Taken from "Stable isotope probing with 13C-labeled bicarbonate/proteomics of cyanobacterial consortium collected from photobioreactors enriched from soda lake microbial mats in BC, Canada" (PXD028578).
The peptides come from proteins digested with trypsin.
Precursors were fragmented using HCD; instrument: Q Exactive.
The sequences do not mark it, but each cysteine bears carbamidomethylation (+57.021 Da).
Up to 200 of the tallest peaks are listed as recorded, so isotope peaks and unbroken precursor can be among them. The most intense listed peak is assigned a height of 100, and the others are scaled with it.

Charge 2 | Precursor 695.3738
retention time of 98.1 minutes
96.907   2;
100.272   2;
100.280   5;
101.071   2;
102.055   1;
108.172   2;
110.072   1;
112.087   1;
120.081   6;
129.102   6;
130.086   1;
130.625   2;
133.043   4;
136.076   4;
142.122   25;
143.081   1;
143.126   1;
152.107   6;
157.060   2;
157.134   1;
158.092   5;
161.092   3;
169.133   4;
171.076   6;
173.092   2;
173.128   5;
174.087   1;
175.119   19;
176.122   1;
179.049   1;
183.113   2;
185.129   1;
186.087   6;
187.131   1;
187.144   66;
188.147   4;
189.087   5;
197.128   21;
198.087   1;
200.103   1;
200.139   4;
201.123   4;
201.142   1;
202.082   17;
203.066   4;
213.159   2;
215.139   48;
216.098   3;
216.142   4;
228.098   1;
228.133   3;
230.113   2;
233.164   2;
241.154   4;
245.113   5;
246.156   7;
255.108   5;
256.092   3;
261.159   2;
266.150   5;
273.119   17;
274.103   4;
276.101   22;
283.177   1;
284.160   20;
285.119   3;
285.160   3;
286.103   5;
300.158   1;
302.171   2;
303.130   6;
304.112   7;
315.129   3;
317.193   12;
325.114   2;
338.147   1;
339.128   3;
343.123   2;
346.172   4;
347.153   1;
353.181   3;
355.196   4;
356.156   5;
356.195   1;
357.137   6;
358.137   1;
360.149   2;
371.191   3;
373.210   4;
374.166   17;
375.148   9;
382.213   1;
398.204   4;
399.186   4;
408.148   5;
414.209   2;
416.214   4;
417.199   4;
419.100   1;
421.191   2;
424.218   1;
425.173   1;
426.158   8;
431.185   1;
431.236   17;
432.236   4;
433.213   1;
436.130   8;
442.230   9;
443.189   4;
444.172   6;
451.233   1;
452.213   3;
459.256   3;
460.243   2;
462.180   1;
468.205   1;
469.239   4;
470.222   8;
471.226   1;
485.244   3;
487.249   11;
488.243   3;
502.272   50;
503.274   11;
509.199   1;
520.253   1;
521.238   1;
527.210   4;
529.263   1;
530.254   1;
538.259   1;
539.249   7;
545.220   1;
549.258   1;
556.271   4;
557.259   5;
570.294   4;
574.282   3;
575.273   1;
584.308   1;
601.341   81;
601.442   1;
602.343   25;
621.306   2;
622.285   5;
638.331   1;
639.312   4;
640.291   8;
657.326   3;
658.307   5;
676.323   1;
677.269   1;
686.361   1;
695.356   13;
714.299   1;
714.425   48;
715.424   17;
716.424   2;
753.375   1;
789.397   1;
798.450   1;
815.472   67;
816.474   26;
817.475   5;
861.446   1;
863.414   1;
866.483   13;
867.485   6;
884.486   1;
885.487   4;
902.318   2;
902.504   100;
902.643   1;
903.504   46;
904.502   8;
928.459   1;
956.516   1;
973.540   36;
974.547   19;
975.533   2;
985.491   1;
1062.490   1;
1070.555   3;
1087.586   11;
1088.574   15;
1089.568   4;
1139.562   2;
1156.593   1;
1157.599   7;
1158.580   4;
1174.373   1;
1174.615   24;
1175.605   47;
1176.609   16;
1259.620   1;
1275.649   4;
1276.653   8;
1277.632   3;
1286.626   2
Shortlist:
#1 ITSNASTIVANAAR picked at isotope +1 (90%)
Modified residues: none | Elemental formula: C57H101N19O21 | Share of listed intensity explained: 67% | Measured neutral mass: 1388.733 Da (M+1 peak) | Order taken from the database: none
Fragment assignments: 175.119 y1, 246.156 y2, 317.193 y3, 431.236 y4, 502.272 y5, 601.341 y6, 714.425 y7, 815.472 y8, 902.504 y9, 973.540 y10, 1087.586 y11, 1174.615 y12, 638.331 y13²⁺, 215.139 b2, 302.171 b3, 416.214 b4, 487.249 b5, 574.282 b6, 158.092 y1-NH3, 414.209 y4-NH3, 485.244 y5-NH3, 584.308 y6-NH3, 798.450 y8-NH3, 884.486 y9-H2O, 956.516 y10-NH3, 1070.555 y11-NH3, 1157.599 y12-NH3, 197.128 b2-H2O, 284.160 b3-H2O, 398.204 b4-H2O, 399.186 b4-NH3, 469.239 b5-H2O, 470.222 b5-NH3, 556.271 b6-H2O, 557.259 b6-NH3, 657.326 b7-H2O, 658.307 b7-NH3, 187.144 a2, 459.256 a5, 686.361 precursor-NH3²⁺, 143.081 internal-AA, 161.092 internal-TS-CO, 171.076 internal-TS-H2O, 174.087 internal-SN-CO, 186.087 internal-NA, 189.087 internal-TS, 202.082 internal-SN, 213.159 internal-IV, 255.108 internal-SNA-H2O, 273.119 internal-SNA, 285.119 internal-TSN-H2O, 303.130 internal-TSN, 356.195 internal-VANA, 360.149 internal-SNAS, 373.210 internal-ASTI, 374.166 internal-TSNA, 112.087 imm(R-NH3), 176.122 y1 iso1, 188.147 a2 iso1, 216.142 b2 iso1, 285.160 b3-H2O iso1, 432.236 y4 iso1, 471.226 b5-NH3 iso1, 503.274 y5 iso1, 602.343 y6 iso1, 715.424 y7 iso1, 716.424 y7 iso2, 816.474 y8 iso1, 817.475 y8 iso2, 885.487 y9-H2O iso1, 903.504 y9 iso1, 904.502 y9 iso2, 974.547 y10 iso1